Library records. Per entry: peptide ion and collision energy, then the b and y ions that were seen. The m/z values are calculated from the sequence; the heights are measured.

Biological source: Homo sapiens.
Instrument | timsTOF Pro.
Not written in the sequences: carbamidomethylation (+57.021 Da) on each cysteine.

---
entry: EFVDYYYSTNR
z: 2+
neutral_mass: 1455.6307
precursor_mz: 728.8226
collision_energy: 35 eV
mz_values: [277.118, 289.162, 390.210, 477.242, 491.214, 640.305, 654.277, 803.368, 966.432, 1081.458, 1180.527, 1327.595]
intensity_values: [5527, 5576, 4321, 6182, 2462, 10000, 452, 6934, 3367, 2312, 4121, 1306]
ion: ["b2", "y2", "y3", "y4", "b4", "y5", "b5", "y6", "y7", "y8", "y9", "y10"]

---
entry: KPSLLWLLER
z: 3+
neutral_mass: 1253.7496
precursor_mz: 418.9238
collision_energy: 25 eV
mz_values: [304.162, 417.246, 426.271, 530.330, 539.355, 716.409, 725.434]
intensity_values: [5713, 8638, 2245, 8774, 10000, 2722, 4150]
ion: ["y2", "y3", "b4", "y4", "b5", "y5", "b6"]

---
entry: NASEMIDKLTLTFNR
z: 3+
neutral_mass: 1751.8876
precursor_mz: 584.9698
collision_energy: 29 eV
mz_values: [436.230, 496.798, 537.278, 554.311, 610.854, 646.286, 650.362, 676.374, 732.874, 740.895, 751.410, 784.411, 819.930, 864.494, 992.589, 1002.492, 1107.616]
intensity_values: [8730, 4507, 5068, 7114, 6689, 4858, 10000, 5283, 5493, 5142, 5635, 9087, 5703, 3169, 1338, 775, 3450]
ion: ["y3", "y8^2", "y4", "y9^2", "y10^2", "b6", "y5", "y11^2", "b13^2", "y12^2", "y6", "y13^2", "y14^2", "y7", "y8", "b9", "y9"]

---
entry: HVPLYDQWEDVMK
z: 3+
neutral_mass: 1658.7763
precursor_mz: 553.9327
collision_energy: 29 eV
mz_values: [237.135, 278.153, 311.149, 377.222, 447.271, 492.249, 610.335, 621.291, 642.288, 725.362, 807.371, 853.420, 935.429]
intensity_values: [10000, 4351, 508, 3616, 6270, 4634, 5479, 3164, 2769, 5195, 2656, 3843, 3220]
ion: ["b2", "y2", "y5^2", "y3", "b4", "y4", "b5", "y5", "b10^2", "b6", "y6", "b7", "y7"]

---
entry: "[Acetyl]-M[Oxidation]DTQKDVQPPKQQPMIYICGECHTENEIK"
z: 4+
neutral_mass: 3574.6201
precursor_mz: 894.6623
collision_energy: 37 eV
mz_values: [389.158, 406.128, 438.692, 608.767, 688.782, 733.373, 777.308, 791.880, 870.432, 876.377, 905.927, 997.444, 1004.435, 1030.462, 1044.000, 1061.474, 1216.526]
intensity_values: [7930, 3047, 10000, 3909, 3679, 3218, 3162, 4080, 6206, 2413, 2759, 1207, 1954, 2299, 5630, 632, 517]
ion: ["b6^2", "b3", "b7^2", "y10^2", "y11^2", "y6", "b6", "b13^2", "y7", "b7", "b15^2", "y16^2", "b8", "y8", "b17^2", "y17^2", "y10"]

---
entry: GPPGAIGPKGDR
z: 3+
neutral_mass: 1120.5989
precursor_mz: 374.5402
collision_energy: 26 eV
mz_values: [380.193, 475.262, 550.298, 572.315, 629.337, 832.468]
intensity_values: [2054, 5938, 4795, 10000, 3289, 3562]
ion: ["b5", "y4", "b7", "y5", "y6", "b10"]

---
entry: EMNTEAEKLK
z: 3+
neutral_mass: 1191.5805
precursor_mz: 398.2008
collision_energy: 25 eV
mz_values: [260.197, 388.292, 517.334, 588.372, 717.414, 818.462]
intensity_values: [10000, 5493, 5493, 8115, 4509, 5903]
ion: ["y2", "y3", "y4", "y5", "y6", "y7"]

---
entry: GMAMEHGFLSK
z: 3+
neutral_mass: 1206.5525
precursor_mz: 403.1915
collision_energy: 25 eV
mz_values: [234.145, 344.692, 409.214, 474.734, 494.297, 510.253, 551.319, 688.378, 817.420, 948.461, 1019.498]
intensity_values: [4465, 10000, 8867, 7358, 3899, 4026, 6982, 8174, 2452, 692, 3711]
ion: ["y2", "y6^2", "y7^2", "y8^2", "y4", "y9^2", "y5", "y6", "y7", "y8", "y9"]

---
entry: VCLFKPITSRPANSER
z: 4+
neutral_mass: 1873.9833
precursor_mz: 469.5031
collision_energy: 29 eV
mz_values: [304.162, 391.194, 509.257, 565.799, 576.274, 614.326, 673.326, 678.373, 751.907, 1017.507]
intensity_values: [3000, 2153, 3730, 6846, 2115, 10000, 3347, 3845, 1654, 346]
ion: ["y2", "y3", "y9^2", "y10^2", "y5", "y11^2", "y6", "y12^2", "y13^2", "y9"]

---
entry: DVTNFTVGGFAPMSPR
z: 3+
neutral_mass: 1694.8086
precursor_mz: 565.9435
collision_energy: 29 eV
mz_values: [272.172, 294.152, 359.204, 403.205, 490.244, 577.262, 587.297, 658.334, 678.309, 777.378, 805.403, 862.424, 891.421, 919.445, 1018.514, 1119.562]
intensity_values: [3892, 4661, 3213, 5068, 3755, 3574, 10000, 3530, 2986, 2671, 2534, 5430, 2126, 3032, 2534, 1538]
ion: ["y2", "y5^2", "y3", "y7^2", "y4", "b5", "y5", "y6", "b6", "b7", "y7", "y8", "b9", "y9", "y10", "y11"]